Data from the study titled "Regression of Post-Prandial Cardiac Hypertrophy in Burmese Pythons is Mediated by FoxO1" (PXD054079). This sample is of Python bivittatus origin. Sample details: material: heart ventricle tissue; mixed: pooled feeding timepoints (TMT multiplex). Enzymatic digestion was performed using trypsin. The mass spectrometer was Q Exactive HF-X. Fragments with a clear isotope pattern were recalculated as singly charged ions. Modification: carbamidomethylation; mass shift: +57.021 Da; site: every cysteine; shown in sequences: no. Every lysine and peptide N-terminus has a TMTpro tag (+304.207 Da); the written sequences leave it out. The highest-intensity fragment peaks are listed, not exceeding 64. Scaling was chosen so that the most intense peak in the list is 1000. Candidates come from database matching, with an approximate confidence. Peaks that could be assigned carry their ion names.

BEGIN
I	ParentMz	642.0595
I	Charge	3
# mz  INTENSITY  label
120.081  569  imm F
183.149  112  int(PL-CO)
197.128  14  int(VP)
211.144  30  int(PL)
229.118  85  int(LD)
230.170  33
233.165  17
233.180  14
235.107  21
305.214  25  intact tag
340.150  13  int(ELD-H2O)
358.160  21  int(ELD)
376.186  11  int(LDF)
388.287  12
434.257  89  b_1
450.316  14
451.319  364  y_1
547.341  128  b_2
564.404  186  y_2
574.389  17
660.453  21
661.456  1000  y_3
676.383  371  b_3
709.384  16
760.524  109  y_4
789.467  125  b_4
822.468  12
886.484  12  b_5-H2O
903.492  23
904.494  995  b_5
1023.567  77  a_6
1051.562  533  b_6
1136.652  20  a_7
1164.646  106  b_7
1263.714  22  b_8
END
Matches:
1. EIELDFIVPLK, probability 0.99
Chemical formula: C79[13C]14H152N14[15N]4O24
Theoretical neutral mass: 1923.1578 Da
Mass error: -0.6 ppm
Matched intensity: 96%
Bonds covered: 10 of 10
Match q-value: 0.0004
Species: Python bivittatus
Neutral mass: 1923.157 Da